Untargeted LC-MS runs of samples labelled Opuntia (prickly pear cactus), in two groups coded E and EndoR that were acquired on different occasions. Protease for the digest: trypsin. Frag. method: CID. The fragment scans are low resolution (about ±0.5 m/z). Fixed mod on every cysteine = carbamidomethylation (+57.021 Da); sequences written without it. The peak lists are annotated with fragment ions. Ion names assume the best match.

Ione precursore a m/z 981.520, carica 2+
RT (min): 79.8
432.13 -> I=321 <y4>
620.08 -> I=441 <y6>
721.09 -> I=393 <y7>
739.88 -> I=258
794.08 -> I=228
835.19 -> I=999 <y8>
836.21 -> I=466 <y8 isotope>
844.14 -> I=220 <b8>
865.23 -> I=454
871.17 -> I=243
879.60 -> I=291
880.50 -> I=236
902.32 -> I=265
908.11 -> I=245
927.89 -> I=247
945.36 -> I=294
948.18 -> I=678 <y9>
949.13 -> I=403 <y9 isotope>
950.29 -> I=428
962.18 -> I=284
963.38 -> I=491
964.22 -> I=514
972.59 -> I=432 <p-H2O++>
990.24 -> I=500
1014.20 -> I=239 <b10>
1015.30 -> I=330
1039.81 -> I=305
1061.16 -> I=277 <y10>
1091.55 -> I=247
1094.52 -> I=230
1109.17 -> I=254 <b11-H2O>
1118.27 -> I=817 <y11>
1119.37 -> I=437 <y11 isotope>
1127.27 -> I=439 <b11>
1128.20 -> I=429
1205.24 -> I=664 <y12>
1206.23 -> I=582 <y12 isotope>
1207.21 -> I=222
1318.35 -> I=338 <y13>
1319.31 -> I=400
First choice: SQSVEIISGLLNTGMSVAR
Chance of being right: 99%
Chemical formula: C82H144N24O29S | Monoisotopic mass: 1961.0252 Da | Matched intensity: 54% | Bonds covered: 9 of 18 | Observed mass: 1961.025 Da